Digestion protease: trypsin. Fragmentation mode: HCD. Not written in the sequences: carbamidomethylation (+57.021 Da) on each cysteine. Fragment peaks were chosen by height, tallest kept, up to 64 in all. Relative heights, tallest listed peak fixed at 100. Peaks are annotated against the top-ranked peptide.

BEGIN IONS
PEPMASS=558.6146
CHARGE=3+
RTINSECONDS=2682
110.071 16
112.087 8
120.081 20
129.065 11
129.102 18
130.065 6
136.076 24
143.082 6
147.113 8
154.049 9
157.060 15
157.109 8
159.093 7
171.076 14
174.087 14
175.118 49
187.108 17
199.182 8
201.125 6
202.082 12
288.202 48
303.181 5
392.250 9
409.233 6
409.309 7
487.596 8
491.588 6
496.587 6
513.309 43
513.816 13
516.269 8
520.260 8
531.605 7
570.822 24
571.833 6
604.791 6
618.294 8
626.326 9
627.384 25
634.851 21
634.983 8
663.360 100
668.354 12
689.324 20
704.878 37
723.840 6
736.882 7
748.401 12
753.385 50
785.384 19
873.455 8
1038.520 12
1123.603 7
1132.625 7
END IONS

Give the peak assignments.
mz,ion
175.118,y1
288.202,y2
627.384,y5
392.250,y6++
513.309,y8++
570.822,y9++
634.851,y10++
663.360,y11++
736.882,y12++
491.588,y12+++
202.082,b2
157.109,y1-H2O
1123.603,y9-NH3
704.878,y12-CH4SO++
174.087,a2
112.087,imm(R-NH3)

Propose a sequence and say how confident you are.
NSM(ox)GQDLERPLELR
Confidence: very high